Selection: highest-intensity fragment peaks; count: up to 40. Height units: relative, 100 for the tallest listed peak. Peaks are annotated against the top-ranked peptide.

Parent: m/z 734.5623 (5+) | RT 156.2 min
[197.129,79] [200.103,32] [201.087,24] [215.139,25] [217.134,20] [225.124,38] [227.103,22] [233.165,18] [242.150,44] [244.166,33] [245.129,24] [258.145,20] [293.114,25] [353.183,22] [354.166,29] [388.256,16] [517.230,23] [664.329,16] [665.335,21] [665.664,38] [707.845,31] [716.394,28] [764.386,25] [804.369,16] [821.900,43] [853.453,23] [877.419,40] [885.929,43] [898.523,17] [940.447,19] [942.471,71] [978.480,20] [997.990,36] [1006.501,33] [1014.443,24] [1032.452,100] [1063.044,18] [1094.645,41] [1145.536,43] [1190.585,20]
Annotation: 388.256 y3 +LQK | 716.394 y6 +AQE | 853.453 y7 +H | 1190.585 y10 +AEH | 664.329 y11^2 +H | 707.845 y12^2 +S | 764.386 y13^2 +I | 821.900 y14^2 +D | 885.929 y15^2 +Q | 942.471 y16^2 +L | 1006.501 y17^2 +Q | 1063.044 y18^2 +I | 225.124 b2 +(pyro)-QI | 354.166 b3 +E | 517.230 b4 +Y | 1032.452 b8 | 1145.536 b9 +I | 258.145 y2-17 | 877.419 y15-17^2 | 997.990 y17-17^2 | 1014.443 b8-18 | 197.129 a2 | 200.103 internal-AQ | 201.087 internal-AE | 242.150 internal-IQ | 293.114 internal-EY
Shortlist:
* (pyro)-QIEYEEKEIAQAEIQLQDISHAEHHAQELQK (0.99)
Modified residues: cyclisation to pyroglutamate on the N-terminus; Chemical formula: C159H246N44O56; Monoisotopic mass: 3667.7754 Da; Mass error: -0.1 ppm; Explained intensity: 74%; Bonds covered: 17 of 30; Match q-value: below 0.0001; Protein's organism: Chlorobaculum tepidum; Residues whose order the peaks leave open: Q1-I2, E5-E8, A10-E13, A22-H24, A26-E28, L29-K31

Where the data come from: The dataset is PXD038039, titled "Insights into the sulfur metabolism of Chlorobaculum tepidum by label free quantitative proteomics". Species sampled: Chlorobaculum tepidum TLS. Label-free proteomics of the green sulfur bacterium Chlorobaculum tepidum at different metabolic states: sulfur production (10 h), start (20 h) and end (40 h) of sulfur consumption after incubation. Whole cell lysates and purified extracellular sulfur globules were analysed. Sample details: material: whole cell lysate; time: 20 hours post incubation. Digestion enzyme: trypsin. Fragmentation was done with HCD.